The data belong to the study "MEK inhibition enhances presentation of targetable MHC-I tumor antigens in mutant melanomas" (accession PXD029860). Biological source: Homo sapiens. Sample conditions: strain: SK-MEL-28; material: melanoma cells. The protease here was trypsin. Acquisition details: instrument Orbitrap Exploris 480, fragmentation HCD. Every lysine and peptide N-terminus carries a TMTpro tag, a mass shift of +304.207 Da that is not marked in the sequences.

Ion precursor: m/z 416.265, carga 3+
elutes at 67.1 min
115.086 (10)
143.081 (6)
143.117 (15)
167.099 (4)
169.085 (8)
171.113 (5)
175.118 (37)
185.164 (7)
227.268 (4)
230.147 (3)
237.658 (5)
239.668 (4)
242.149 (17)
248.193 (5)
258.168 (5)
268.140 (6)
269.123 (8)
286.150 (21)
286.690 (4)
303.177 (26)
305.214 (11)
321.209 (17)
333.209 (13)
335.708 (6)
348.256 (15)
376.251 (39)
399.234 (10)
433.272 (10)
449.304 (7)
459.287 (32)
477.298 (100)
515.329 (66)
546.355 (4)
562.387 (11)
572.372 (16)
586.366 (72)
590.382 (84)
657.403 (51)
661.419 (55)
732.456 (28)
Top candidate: ATLAAVLQR
Confidence in the match: confident, 99%
Other contenders: none
Mods: only the fixed ones
Elemental formula: C49[13C]7H100N14[15N]2O15
Monoisotopic mass: 1245.7730 Da
Intensity explained: 87%
Backbone bonds with an ion: 7 of 8
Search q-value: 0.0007
Taxon: Homo sapiens
Cleavage: one end was not made by the enzyme
Order not fixed by the main ion series: V6-L7
Annotated peaks:
b(2) 477.298
b(3) 590.382
y(5) 586.366
y(4) 515.329
b(4) 661.419
y(6) 657.403
b(1) 376.251
y(1) 175.118
b(2)-H2O 459.287
b(5) 732.456
y(2) 303.177
y(2)-NH3 286.150
internal LQ 242.149
b(3)-H2O 572.372
internal AV-CO 143.117
a(1) 348.256
a(3) 562.387
intact tag 305.214
y(3)-NH3 399.234
internal AA-CO 115.086
a(2) 449.304
internal AA 143.081
internal AV 171.113
y(4)²⁺ 258.168